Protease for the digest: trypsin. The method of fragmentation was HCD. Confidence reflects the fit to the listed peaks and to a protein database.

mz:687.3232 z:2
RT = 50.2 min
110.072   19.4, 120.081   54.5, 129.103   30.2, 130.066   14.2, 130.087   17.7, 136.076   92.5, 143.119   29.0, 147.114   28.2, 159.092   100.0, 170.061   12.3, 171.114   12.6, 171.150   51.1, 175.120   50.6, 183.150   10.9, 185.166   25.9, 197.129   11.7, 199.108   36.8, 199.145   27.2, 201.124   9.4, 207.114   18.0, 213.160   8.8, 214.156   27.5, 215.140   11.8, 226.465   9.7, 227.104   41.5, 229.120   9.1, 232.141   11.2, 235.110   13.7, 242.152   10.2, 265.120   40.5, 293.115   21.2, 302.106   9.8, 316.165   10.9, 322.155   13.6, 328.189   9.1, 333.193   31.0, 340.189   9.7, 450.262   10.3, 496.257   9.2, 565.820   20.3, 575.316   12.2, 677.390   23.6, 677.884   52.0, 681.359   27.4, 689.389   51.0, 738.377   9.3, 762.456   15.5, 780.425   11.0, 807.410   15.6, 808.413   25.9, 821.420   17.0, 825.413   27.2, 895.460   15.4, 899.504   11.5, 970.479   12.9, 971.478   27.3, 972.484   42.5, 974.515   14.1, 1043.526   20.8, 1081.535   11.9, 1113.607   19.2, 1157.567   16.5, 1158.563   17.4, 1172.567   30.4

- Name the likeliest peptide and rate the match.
  YEWDVGSLNYK [high, 99%]

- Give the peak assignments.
  y1 (147.114); y6 (681.359); y7 (780.425); y8 (895.460); y9 (1081.535); b2 (293.115); y1-18 (129.103); y1-17 (130.087); a2 (265.120); imm(Y) (136.076); imm(W) (159.092)
Further peaks fit a co-eluting peptide: VVEAFSYLETGR/2 at m/z 685.85, with y1 (175.120); b2 (199.145); y2 (232.141); b3 (328.189); y5 (575.316); y6 (738.377); y7 (825.413); y8 (972.484); y9 (1043.526); y10 (1172.567)